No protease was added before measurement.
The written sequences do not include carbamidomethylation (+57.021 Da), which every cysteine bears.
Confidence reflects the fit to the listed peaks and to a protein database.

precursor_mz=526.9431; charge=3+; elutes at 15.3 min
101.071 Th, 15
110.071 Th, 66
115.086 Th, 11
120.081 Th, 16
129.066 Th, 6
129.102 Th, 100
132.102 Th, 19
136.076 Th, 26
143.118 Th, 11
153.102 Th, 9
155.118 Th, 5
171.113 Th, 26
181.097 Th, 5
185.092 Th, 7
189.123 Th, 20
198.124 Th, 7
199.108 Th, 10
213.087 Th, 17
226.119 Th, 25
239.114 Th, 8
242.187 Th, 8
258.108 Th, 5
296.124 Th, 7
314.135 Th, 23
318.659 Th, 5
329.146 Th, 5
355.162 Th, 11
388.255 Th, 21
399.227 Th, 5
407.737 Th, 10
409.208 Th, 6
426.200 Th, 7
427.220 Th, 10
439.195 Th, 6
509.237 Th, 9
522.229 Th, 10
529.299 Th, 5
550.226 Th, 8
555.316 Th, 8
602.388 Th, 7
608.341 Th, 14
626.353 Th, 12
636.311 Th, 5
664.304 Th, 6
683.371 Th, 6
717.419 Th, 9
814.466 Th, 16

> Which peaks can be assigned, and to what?
y1 +L 132.10; y2 +G 189.12; y4 +KA 388.26; y6 +TL 602.39; y7 +D 717.42; y8 +P 814.47; y8 2+ 407.74; b2 +TP 199.11; y8-NH3 2+ 399.23; b2-H2O 181.10; b5-H2O 509.24; a2 171.11; internal PDT-H2O 296.12; internal PDT 314.14; internal QEA 329.15; internal PQE 355.16; internal PQEA 426.20; internal PDTL 427.22; internal EATH 439.20; internal PDTLK 555.32; internal PDTLKA 626.35; internal PQEATH 664.30; Q immonium 101.07; H immonium 110.07

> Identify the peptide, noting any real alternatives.
TPQEATHPDTLKAGL (prob. 0.99)

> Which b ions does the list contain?
b2.

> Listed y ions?
y1, y2, y4, y6, y7 and y8.